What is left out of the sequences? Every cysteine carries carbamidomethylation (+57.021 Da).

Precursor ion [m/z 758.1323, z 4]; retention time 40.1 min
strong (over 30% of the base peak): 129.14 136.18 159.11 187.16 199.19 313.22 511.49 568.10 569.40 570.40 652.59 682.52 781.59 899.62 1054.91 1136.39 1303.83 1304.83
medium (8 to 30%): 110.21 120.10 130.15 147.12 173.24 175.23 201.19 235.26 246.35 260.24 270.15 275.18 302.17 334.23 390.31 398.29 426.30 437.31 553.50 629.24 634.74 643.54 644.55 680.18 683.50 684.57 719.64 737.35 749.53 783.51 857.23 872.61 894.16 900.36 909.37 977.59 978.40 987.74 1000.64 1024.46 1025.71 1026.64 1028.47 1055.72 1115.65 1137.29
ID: SVM[+15.9949]PTNLYGPHDNFHPSNSHVIPALLR
Assignment confidence: 99%
Modifications: oxidation on M3; Precursor error: +0.8 ppm; Matched intensity: 52%; Bonds covered: 12 of 26; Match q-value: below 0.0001; Protein match: GDP-L-fucose synthase (fcl, P32055)
Fragment matches:
y12²⁺ 652.59
y5 569.40
a2 159.11
b2 187.16
y19²⁺ 1054.91
y6 682.52
imm(Y) 136.18
y7 781.59
y24³⁺ 899.62
y12 1303.83
y15³⁺ 568.10
y5 isotope 570.40
y12 isotope 1304.83
y20²⁺ 1136.39
y2-H2O 270.15
y6 isotope 683.50
y1 175.23
y17²⁺ 977.59
imm(H) 110.21
b3 334.23
y3²⁺ 201.19
imm(F) 120.10
b21³⁺ 783.51
y9-H2O 987.74
b6-NH3 629.24

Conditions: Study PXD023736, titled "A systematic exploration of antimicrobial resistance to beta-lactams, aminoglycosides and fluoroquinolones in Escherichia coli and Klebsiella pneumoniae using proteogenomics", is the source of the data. Organism(s): Escherichia coli. Clinical Escherichia coli and Klebsiella pneumoniae isolates were profiled by whole genome sequencing, broth microdilution susceptibility testing and shotgun proteomics to see which antimicrobial resistance proteins can be detected by LC-MS/MS and explain resistance to beta-lactams, aminoglycosides and fluoroquinolones. Protein abundances, including porins, were compared between resistant and susceptible isolates. Conditions of this sample: material: cell pellet; medium: Mueller-Hinton II broth; time: overnight culture. The enzyme used for digestion was trypsin. These are HCD spectra acquired on Orbitrap Fusion Lumos. The fragment scans are low resolution (about ±0.5 m/z).